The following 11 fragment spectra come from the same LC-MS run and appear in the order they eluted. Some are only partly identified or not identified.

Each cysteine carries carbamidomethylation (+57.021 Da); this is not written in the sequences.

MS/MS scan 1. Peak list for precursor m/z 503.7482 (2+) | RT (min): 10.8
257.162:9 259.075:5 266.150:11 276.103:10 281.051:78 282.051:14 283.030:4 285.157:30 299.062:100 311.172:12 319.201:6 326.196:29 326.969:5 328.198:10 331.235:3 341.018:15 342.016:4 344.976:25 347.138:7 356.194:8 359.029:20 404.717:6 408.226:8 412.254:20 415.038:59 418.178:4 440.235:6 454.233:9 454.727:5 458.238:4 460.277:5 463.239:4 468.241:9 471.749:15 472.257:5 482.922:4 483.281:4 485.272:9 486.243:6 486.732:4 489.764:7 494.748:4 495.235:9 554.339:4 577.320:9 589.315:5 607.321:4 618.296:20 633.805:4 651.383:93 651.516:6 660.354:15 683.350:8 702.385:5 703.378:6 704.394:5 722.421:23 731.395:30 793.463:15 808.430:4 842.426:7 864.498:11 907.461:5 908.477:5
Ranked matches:
#1 M(ox)QAAEELAK: 0.80
Ions assigned:
257.162 9 ?
259.075 5 b2-NH3
266.150 11 ?
276.103 10 b2
281.051 78 ?
282.051 14 ?
283.030 4 ?
285.157 30 ?
299.062 100 ?
311.172 12 ?
319.201 6 ?
326.196 29 ?
326.969 5 ?
328.198 10 ?
331.235 3 y3
341.018 15 ?
342.016 4 ?
344.976 25 ?
347.138 7 b3
356.194 8 ?
359.029 20 ?
404.717 6 ?
408.226 8 ?
412.254 20 ?
415.038 59 ?
418.178 4 b4
440.235 6 ?
454.233 9 ?
454.727 5 ?
458.238 4 ?
460.277 5 y4
463.239 4 ?
468.241 9 ?
471.749 15 precursor-CH4SO 2+
472.257 5 ?
482.922 4 ?
483.281 4 ?
485.272 9 ?
486.243 6 ?
486.732 4 ?
489.764 7 ?
494.748 4 precursor-H2O 2+
495.235 9 precursor-NH3 2+
554.339 4 ?
577.320 9 ?
589.315 5 y5
607.321 4 ?
618.296 20 ?
633.805 4 ?
651.383 93 ?
651.516 6 ?
660.354 15 y6
683.350 8 ?
702.385 5 ?
703.378 6 ?
704.394 5 ?
722.421 23 ?
731.395 30 y7
793.463 15 ?
808.430 4 ?
842.426 7 y8-NH3
864.498 11 ?
907.461 5 ?
908.477 5 ?

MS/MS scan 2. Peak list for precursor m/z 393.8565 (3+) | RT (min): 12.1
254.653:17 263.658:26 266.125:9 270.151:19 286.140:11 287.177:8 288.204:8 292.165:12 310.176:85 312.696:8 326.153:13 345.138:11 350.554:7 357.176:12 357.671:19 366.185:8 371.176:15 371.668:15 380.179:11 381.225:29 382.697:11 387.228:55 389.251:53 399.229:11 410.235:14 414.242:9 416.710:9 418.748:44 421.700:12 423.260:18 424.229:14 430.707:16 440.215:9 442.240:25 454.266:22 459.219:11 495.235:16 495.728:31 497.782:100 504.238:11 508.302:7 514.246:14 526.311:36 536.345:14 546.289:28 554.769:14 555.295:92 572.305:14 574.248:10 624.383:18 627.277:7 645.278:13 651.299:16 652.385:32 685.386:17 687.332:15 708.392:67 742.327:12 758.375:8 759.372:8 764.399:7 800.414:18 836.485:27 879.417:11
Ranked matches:
#1 ATQDIHGAHVM: 0.85
Theoretical neutral mass: 1178.5502 Da
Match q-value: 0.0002
Species: Myxococcus xanthus
Ions assigned:
254.653 17 ?
263.658 26 ?
266.125 9 ?
270.151 19 ?
286.140 11 ?
287.177 8 ?
288.204 8 ?
292.165 12 ?
310.176 85 ?
312.696 8 ?
326.153 13 y6 2+
345.138 11 ?
350.554 7 ?
357.176 12 ?
357.671 19 ?
366.185 8 ?
371.176 15 ?
371.668 15 ?
380.179 11 ?
381.225 29 ?
382.697 11 y7 2+
387.228 55 ?
389.251 53 ?
399.229 11 ?
410.235 14 ?
414.242 9 ?
416.710 9 ?
418.748 44 ?
421.700 12 ?
423.260 18 ?
424.229 14 ?
430.707 16 ?
440.215 9 y8 2+
442.240 25 ?
454.266 22 ?
459.219 11 ?
495.235 16 y9-H2O 2+
495.728 31 y9-NH3 2+
497.782 100 ?
504.238 11 y9 2+
508.302 7 ?
514.246 14 y5
526.311 36 ?
536.345 14 ?
546.289 28 ?
554.769 14 y10 2+
555.295 92 ?
572.305 14 ?
574.248 10 ?
624.383 18 ?
627.277 7 ?
645.278 13 ?
651.299 16 y6
652.385 32 ?
685.386 17 ?
687.332 15 ?
708.392 67 ?
742.327 12 ?
758.375 8 ?
759.372 8 ?
764.399 7 y7
800.414 18 ?
836.485 27 ?
879.417 11 y8

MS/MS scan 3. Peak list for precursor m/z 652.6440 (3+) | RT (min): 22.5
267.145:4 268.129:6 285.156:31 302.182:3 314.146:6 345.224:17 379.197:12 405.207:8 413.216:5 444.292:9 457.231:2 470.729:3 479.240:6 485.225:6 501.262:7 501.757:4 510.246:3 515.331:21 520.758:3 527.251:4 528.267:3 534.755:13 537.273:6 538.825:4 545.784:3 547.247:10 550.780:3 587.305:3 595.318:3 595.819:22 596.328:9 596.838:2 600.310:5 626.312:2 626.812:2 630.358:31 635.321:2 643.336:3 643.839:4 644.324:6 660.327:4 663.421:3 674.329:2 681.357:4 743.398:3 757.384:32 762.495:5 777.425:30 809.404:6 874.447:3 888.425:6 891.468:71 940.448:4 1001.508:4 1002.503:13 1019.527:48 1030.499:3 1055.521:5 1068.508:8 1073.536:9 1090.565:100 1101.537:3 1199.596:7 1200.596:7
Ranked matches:
#1 LN(-nh3)HHPVQMQMPIGAEDR: 0.70
Ions assigned:
267.145 4 ?
268.129 6 ?
285.156 31 ?
302.182 3 ?
314.146 6 ?
345.224 17 ?
379.197 12 y7 2+
405.207 8 b7 2+
413.216 5 ?
444.292 9 ?
457.231 2 a4
470.729 3 b8 2+
479.240 6 ?
485.225 6 b4
501.262 7 ?
501.757 4 ?
510.246 3 ?
515.331 21 ?
520.758 3 ?
527.251 4 ?
528.267 3 ?
534.755 13 b9 2+
537.273 6 ?
538.825 4 ?
545.784 3 ?
547.247 10 y5
550.780 3 ?
587.305 3 ?
595.318 3 ?
595.819 22 ?
596.328 9 ?
596.838 2 ?
600.310 5 ?
626.312 2 ?
626.812 2 ?
630.358 31 ?
635.321 2 ?
643.336 3 ?
643.839 4 ?
644.324 6 ?
660.327 4 y6
663.421 3 ?
674.329 2 ?
681.357 4 ?
743.398 3 ?
757.384 32 y7
762.495 5 ?
777.425 30 ?
809.404 6 b7
874.447 3 ?
888.425 6 y8
891.468 71 ?
940.448 4 b8
1001.508 4 ?
1002.503 13 ?
1019.527 48 ?
1030.499 3 ?
1055.521 5 ?
1068.508 8 b9
1073.536 9 ?
1090.565 100 ?
1101.537 3 ?
1199.596 7 ?
1200.596 7 ?

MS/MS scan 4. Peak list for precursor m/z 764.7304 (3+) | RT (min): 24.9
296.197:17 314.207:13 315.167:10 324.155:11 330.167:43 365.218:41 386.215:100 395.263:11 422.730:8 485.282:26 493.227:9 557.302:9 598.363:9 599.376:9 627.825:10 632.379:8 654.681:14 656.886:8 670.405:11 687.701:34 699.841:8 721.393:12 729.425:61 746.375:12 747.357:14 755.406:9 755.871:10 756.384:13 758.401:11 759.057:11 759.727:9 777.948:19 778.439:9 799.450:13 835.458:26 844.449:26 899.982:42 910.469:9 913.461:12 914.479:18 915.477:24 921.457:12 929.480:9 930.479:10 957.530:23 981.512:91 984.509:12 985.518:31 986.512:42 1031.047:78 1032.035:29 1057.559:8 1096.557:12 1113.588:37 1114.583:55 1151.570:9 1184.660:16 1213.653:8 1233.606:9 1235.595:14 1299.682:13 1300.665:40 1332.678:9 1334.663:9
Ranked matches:
#1 TEVYEDLEKAGVIDPTKVER as its M+1 isotope: 0.99
Theoretical neutral mass: 2290.1693 Da
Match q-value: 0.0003
Species: Myxococcus xanthus
Ions assigned:
296.197 17 ?
314.207 13 ?
315.167 10 ?
324.155 11 ?
330.167 43 b3
365.218 41 y6 2+
386.215 100 ?
395.263 11 ?
422.730 8 y7 2+
485.282 26 ?
493.227 9 b4
557.302 9 ?
598.363 9 ?
599.376 9 ?
627.825 10 ?
632.379 8 y5
654.681 14 y17 3+
656.886 8 y12 2+
670.405 11 ?
687.701 34 y18 3+
699.841 8 ?
721.393 12 y13 2+
729.425 61 y6
746.375 12 ?
747.357 14 ?
755.406 9 ?
755.871 10 ?
756.384 13 ?
758.401 11 precursor-H2O 3+
759.057 11 ?
759.727 9 ?
777.948 19 y14 2+
778.439 9 ?
799.450 13 ?
835.458 26 y15 2+
844.449 26 y7
899.982 42 y16 2+
910.469 9 ?
913.461 12 ?
914.479 18 ?
915.477 24 ?
921.457 12 ?
929.480 9 ?
930.479 10 ?
957.530 23 y8
981.512 91 y17 2+
984.509 12 ?
985.518 31 b18-H2O 2+
986.512 42 ?
1031.047 78 y18 2+
1032.035 29 ?
1057.559 8 ?
1096.557 12 ?
1113.588 37 ?
1114.583 55 ?
1151.570 9 ?
1184.660 16 y11
1213.653 8 ?
1233.606 9 ?
1235.595 14 b11
1299.682 13 ?
1300.665 40 ?
1332.678 9 ?
1334.663 9 b12

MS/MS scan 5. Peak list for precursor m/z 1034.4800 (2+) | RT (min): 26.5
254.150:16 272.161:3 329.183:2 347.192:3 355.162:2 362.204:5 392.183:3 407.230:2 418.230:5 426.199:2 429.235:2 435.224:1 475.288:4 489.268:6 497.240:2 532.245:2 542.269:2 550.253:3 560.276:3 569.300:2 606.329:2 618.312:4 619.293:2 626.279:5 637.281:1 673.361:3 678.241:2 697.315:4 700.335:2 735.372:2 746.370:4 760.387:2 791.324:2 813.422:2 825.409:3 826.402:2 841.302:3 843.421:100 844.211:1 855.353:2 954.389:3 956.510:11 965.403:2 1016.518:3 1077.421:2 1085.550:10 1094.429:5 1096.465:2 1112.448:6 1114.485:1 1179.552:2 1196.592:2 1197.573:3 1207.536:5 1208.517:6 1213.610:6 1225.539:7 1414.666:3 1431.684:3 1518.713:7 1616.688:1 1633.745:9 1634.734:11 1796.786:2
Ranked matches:
#1 GTLYDSW(diox)QEIPGAEAAEAK: 0.90
Theoretical neutral mass: 2066.9433 Da
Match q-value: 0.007
Species: Myxococcus xanthus
Ions assigned:
254.150 16 b3-H2O
272.161 3 b3
329.183 2 y3-H2O
347.192 3 y3
355.162 2 internal-PGAE
362.204 5 ?
392.183 3 internal-LYD
407.230 2 a4
418.230 5 y4
426.199 2 internal-PGAEA
429.235 2 ?
435.224 1 b4
475.288 4 ?
489.268 6 y5
497.240 2 internal-PGAEAA
532.245 2 b5-H2O
542.269 2 ?
550.253 3 b5
560.276 3 ?
569.300 2 ?
606.329 2 ?
618.312 4 y6
619.293 2 ?
626.279 5 ?
637.281 1 b6
673.361 3 ?
678.241 2 ?
697.315 4 ?
700.335 2 ?
735.372 2 ?
746.370 4 y8
760.387 2 ?
791.324 2 ?
813.422 2 ?
825.409 3 y9-H2O
826.402 2 y9-NH3
841.302 3 ?
843.421 100 y9
844.211 1 ?
855.353 2 b7
954.389 3 ?
956.510 11 y10
965.403 2 b8-H2O
1016.518 3 ?
1077.421 2 ?
1085.550 10 y11
1094.429 5 ?
1096.465 2 ?
1112.448 6 b9
1114.485 1 ?
1179.552 2 ?
1196.592 2 y12-NH3
1197.573 3 ?
1207.536 5 b10-H2O
1208.517 6 b10-NH3
1213.610 6 y12
1225.539 7 b10
1414.666 3 y13-NH3
1431.684 3 y13
1518.713 7 y14
1616.688 1 ?
1633.745 9 y15
1634.734 11 ?
1796.786 2 y16

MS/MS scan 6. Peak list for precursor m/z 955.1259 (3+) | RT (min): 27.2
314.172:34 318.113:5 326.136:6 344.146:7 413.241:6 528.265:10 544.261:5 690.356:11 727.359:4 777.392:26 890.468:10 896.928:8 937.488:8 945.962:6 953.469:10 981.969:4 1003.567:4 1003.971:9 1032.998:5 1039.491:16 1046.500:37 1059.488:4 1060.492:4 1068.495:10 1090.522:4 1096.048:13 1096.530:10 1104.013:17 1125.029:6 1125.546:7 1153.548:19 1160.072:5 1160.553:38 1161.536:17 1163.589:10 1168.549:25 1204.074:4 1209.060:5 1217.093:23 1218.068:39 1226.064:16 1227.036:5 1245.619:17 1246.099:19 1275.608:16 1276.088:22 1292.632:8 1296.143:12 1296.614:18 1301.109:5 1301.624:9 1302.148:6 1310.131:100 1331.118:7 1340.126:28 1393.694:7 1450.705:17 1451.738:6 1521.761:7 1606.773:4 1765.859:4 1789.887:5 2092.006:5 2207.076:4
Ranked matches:
#1 AIEVDPTEAEAHRDAALCQLELGEPE: 0.90
Theoretical neutral mass: 2862.3342 Da
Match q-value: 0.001
Species: Myxococcus xanthus
Ions assigned:
314.172 34 b3
318.113 5 ?
326.136 6 internal-EVD-H2O
344.146 7 internal-EVD
413.241 6 b4
528.265 10 b5
544.261 5 y5
690.356 11 ?
727.359 4 ?
777.392 26 ?
890.468 10 ?
896.928 8 ?
937.488 8 ?
945.962 6 ?
953.469 10 ?
981.969 4 ?
1003.567 4 ?
1003.971 9 ?
1032.998 5 ?
1039.491 16 b19 2+
1046.500 37 ?
1059.488 4 ?
1060.492 4 y19-H2O 2+
1068.495 10 ?
1090.522 4 ?
1096.048 13 b20 2+
1096.530 10 ?
1104.013 17 ?
1125.029 6 ?
1125.546 7 ?
1153.548 19 ?
1160.072 5 ?
1160.553 38 b21 2+
1161.536 17 ?
1163.589 10 ?
1168.549 25 y21 2+
1204.074 4 ?
1209.060 5 ?
1217.093 23 b22 2+
1218.068 39 ?
1226.064 16 y22 2+
1227.036 5 ?
1245.619 17 b23 2+
1246.099 19 ?
1275.608 16 y23 2+
1276.088 22 ?
1292.632 8 ?
1296.143 12 ?
1296.614 18 ?
1301.109 5 b24-H2O 2+
1301.624 9 b24-NH3 2+
1302.148 6 ?
1310.131 100 b24 2+
1331.118 7 y24-H2O 2+
1340.126 28 y24 2+
1393.694 7 ?
1450.705 17 ?
1451.738 6 ?
1521.761 7 ?
1606.773 4 ?
1765.859 4 ?
1789.887 5 b17
2092.006 5 ?
2207.076 4 ?

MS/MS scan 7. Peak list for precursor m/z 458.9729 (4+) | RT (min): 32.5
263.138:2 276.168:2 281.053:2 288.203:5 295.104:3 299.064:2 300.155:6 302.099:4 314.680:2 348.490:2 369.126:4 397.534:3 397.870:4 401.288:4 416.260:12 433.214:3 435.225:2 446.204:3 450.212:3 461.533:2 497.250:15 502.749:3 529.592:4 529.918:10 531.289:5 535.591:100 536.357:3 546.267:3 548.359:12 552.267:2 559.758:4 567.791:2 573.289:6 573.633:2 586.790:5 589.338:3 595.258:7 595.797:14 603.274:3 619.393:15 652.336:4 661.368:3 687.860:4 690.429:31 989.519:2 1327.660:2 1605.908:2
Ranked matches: unidentified

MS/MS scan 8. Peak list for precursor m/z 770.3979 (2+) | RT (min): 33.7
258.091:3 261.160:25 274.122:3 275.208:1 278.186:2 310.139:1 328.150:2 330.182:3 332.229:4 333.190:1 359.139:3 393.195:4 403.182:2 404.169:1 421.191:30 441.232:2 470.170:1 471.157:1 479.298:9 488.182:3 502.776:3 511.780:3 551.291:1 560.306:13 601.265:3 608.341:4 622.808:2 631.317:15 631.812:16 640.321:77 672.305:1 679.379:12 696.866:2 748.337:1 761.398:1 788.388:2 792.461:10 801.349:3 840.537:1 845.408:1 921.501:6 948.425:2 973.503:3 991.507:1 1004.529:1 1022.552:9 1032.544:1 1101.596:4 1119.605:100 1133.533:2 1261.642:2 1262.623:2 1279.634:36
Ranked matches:
#1 FICPTEIAEFGKK: 0.99
Theoretical neutral mass: 1538.7803 Da
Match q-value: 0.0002
Species: Myxococcus xanthus
Ions assigned:
258.091 3 internal-CP
261.160 25 b2
274.122 3 internal-IC
275.208 1 y2
278.186 2 ?
310.139 1 internal-PTE-H2O
328.150 2 internal-PTE
330.182 3 ?
332.229 4 y3
333.190 1 internal-FGK
359.139 3 internal-CPT
393.195 4 a3
403.182 2 b3-H2O
404.169 1 ?
421.191 30 b3
441.232 2 internal-PTEI
470.170 1 ?
471.157 1 ?
479.298 9 y4
488.182 3 internal-CPTE
502.776 3 y9-H2O 2+
511.780 3 y9 2+
551.291 1 ?
560.306 13 y10 2+
601.265 3 ?
608.341 4 y5
622.808 2 ?
631.317 15 y11-H2O 2+
631.812 16 y11-NH3 2+
640.321 77 y11 2+
672.305 1 ?
679.379 12 y6
696.866 2 y12 2+
748.337 1 b6
761.398 1 precursor-H2O 2+
788.388 2 ?
792.461 10 y7
801.349 3 ?
840.537 1 ?
845.408 1 ?
921.501 6 y8
948.425 2 ?
973.503 3 ?
991.507 1 ?
1004.529 1 ?
1022.552 9 y9
1032.544 1 ?
1101.596 4 y10-H2O
1119.605 100 y10
1133.533 2 ?
1261.642 2 ?
1262.623 2 ?
1279.634 36 y11

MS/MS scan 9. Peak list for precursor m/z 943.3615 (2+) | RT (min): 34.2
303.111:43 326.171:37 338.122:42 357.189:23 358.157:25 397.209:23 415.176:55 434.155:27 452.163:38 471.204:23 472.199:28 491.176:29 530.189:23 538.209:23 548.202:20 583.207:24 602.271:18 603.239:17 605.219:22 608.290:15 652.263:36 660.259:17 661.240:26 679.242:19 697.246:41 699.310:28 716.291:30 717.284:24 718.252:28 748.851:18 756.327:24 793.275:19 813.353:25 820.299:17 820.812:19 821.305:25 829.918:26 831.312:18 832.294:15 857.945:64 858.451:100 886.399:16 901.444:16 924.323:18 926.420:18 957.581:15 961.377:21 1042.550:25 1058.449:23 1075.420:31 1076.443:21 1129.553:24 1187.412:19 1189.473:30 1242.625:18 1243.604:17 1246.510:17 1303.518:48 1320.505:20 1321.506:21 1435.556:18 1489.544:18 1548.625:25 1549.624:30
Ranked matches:
#1 DLPAGGGMGGMGGMGGMGGMGM: 0.99
Theoretical neutral mass: 1884.7119 Da
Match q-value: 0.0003
Species: Myxococcus xanthus
Ions assigned:
303.111 43 internal-GGGM
326.171 37 b3
338.122 42 y3
357.189 23 ?
358.157 25 ?
397.209 23 b4
415.176 55 ?
434.155 27 ?
452.163 38 y5
471.204 23 internal-PAGGGM
472.199 28 ?
491.176 29 ?
530.189 23 ?
538.209 23 ?
548.202 20 ?
583.207 24 y6
602.271 18 ?
603.239 17 ?
605.219 22 ?
608.290 15 ?
652.263 36 ?
660.259 17 ?
661.240 26 ?
679.242 19 ?
697.246 41 y8
699.310 28 b8
716.291 30 ?
717.284 24 ?
718.252 28 ?
748.851 18 ?
756.327 24 b9
793.275 19 ?
813.353 25 b10
820.299 17 ?
820.812 19 ?
821.305 25 ?
829.918 26 ?
831.312 18 ?
832.294 15 ?
857.945 64 ?
858.451 100 ?
886.399 16 ?
901.444 16 ?
924.323 18 ?
926.420 18 ?
957.581 15 ?
961.377 21 ?
1042.550 25 ?
1058.449 23 b13
1075.420 31 ?
1076.443 21 ?
1129.553 24 ?
1187.412 19 y14
1189.473 30 b14
1242.625 18 ?
1243.604 17 ?
1246.510 17 b15
1303.518 48 b16
1320.505 20 ?
1321.506 21 ?
1435.556 18 ?
1489.544 18 y18
1548.625 25 b19
1549.624 30 b19 13C

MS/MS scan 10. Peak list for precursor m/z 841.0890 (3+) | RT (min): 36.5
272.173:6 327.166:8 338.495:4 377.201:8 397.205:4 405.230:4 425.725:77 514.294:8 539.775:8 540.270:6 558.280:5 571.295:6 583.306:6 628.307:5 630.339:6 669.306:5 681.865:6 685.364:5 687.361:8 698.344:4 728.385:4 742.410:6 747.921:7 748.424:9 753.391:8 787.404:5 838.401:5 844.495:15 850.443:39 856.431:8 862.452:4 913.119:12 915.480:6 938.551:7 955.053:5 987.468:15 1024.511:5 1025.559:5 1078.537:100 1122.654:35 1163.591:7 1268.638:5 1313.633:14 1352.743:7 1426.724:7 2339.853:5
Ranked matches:
#1 SAMPALDLGMPSAAIPM(ox)PPPSAEPR as its M+1 isotope: 0.45
#2 SAMPALDLGMP(ox)SAAIPMPPPSAEPR as its M+1 isotope: 0.25
#3 SAMPALDLGM(ox)PSAAIPMPPPSAEPR as its M+1 isotope: 0.20
Species: Myxococcus xanthus
Ions assigned, taking the likeliest candidate:
272.173 6 y2
327.166 8 internal-PSAA
338.495 4 ?
377.201 8 y7 2+
397.205 4 ?
405.230 4 ?
425.725 77 y8 2+
514.294 8 ?
539.775 8 ?
540.270 6 ?
558.280 5 ?
571.295 6 b6
583.306 6 ?
628.307 5 ?
630.339 6 ?
669.306 5 ?
681.865 6 ?
685.364 5 ?
687.361 8 ?
698.344 4 ?
728.385 4 ?
742.410 6 ?
747.921 7 ?
748.424 9 ?
753.391 8 y7
787.404 5 ?
838.401 5 ?
844.495 15 ?
850.443 39 y8
856.431 8 b9
862.452 4 ?
913.119 12 ?
915.480 6 ?
938.551 7 ?
955.053 5 ?
987.468 15 b10
1024.511 5 ?
1025.559 5 ?
1078.537 100 ?
1122.654 35 ?
1163.591 7 ?
1268.638 5 ?
1313.633 14 b14
1352.743 7 ?
1426.724 7 b15
2339.853 5 ?

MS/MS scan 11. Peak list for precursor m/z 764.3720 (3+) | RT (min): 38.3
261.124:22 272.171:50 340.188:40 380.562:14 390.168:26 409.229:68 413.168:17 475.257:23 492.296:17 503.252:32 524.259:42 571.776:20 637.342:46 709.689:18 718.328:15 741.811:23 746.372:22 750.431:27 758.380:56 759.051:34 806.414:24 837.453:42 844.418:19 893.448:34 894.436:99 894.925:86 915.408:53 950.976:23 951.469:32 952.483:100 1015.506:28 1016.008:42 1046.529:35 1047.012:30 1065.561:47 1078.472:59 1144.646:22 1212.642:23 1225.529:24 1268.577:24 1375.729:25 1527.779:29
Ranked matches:
#1 YPELPEDAYFLDSLLDHPR as its M+1 isotope: 0.99
Theoretical neutral mass: 2289.0954 Da
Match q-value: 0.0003
Species: Myxococcus xanthus
Ions assigned:
261.124 22 b2
272.171 50 y2
340.188 40 internal-PEL
380.562 14 ?
390.168 26 b3
409.229 68 y3
413.168 17 internal-PEDA
475.257 23 a4
492.296 17 ?
503.252 32 b4
524.259 42 y4
571.776 20 ?
637.342 46 y5
709.689 18 y18 3+
718.328 15 ?
741.811 23 ?
746.372 22 ?
750.431 27 y6
758.380 56 ?
759.051 34 ?
806.414 24 ?
837.453 42 y7
844.418 19 ?
893.448 34 ?
894.436 99 y15 2+
894.925 86 ?
915.408 53 b8
950.976 23 y16 2+
951.469 32 ?
952.483 100 y8
1015.506 28 y17 2+
1016.008 42 y17 2+ 13C
1046.529 35 ?
1047.012 30 ?
1065.561 47 y9
1078.472 59 b9
1144.646 22 ?
1212.642 23 y10
1225.529 24 b10
1268.577 24 ?
1375.729 25 ?
1527.779 29 ?

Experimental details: Source species: Myxococcus xanthus DK 1622. Sample conditions: strain: DK1622 background; material: cells. The proteins were cleaved with trypsin. The instrument in this experiment was Orbitrap Exploris 480; ions were fragmented by HCD.